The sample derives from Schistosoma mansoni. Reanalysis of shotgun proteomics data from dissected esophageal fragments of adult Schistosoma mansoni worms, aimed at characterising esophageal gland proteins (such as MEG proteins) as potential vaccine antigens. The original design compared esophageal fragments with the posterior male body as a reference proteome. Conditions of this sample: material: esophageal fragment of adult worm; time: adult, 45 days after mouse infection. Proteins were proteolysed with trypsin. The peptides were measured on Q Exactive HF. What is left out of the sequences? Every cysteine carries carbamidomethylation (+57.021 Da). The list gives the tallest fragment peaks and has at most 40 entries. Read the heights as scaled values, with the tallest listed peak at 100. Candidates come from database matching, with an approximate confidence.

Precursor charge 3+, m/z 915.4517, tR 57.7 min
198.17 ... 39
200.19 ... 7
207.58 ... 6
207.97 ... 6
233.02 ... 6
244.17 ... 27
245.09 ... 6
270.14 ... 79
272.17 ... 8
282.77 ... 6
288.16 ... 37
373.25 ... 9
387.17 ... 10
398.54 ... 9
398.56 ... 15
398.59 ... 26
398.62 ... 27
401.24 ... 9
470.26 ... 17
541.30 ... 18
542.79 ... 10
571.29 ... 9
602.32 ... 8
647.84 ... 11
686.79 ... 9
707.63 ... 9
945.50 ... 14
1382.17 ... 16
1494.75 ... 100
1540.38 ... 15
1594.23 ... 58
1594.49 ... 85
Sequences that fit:
  SSLLPGYSSETGAPDSIHYIQAPEPK - 90%
Molecular formula: C122H186N30O42
Monoisotopic mass: 2743.3341 Da
Bond coverage: 7 of 25
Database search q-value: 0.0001
From protein: Isoleucine--tRNA ligase, cytoplasmic (A0A3Q0KEX5)
Protein positions: 813-838
Observed mass: 2743.333 Da
Residues the ladder does not order: S1-L3, P5-A13, P14-H18, Y19-Q21, P23-E24, P25-K26
Assigned peaks: [(244.17, "y2 +PK"), (470.26, "y4 +PE"), (541.30, "y5 +A"), (945.50, "y8 +YIQ"), (1494.75, "y13"), (288.16, "b3 +SSL"), (401.24, "b4 +L"), (270.14, "b3-H2O"), (373.25, "a4")]